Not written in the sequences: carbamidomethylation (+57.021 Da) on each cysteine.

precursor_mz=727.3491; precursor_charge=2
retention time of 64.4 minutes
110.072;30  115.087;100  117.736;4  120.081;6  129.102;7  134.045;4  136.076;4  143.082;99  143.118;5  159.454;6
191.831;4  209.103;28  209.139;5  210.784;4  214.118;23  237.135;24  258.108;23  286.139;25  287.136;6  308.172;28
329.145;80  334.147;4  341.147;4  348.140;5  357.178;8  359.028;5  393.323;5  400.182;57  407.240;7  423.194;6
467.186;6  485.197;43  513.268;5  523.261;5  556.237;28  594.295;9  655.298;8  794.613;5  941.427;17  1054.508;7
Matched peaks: y1 +D = 134.045; y3 +VD = 348.140; y4 +H = 485.197; y5 +A = 556.237; y6 +V = 655.298; y9 +TNA = 941.427; y10 +L = 1054.508; b1 +(+43.01)-V = 143.082; b2 +A = 214.118; b3 +D = 329.145; b4 +A = 400.182; b5 +L = 513.268; y4-H2O = 467.186; a1 = 115.087; internal-AH = 209.103; internal-HV-CO = 209.139; internal-HV = 237.135; internal-ADA = 258.108; internal-TNA = 287.136; internal-VAH = 308.172; internal-VAHV = 407.240; H immonium = 110.072
Proposed sequence: (+43.01)-VADALTNAVAHVDD
Assignment confidence: confident
Modifications: carbamylation on the N-terminus; Elemental formula: C60H96N18O24; Intensity explained: 84%; Residues the ladder does not order: T6-A8, V12-D13

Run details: Origin (species): Homo sapiens. Experimental condition: material: lung tissue; clinical group: adjacent non-tumor lung; method: label-free LC-MS/MS, Q Exactive, basic reversed-phase fractionation; fraction: bRPLC fraction 12. These are HCD spectra.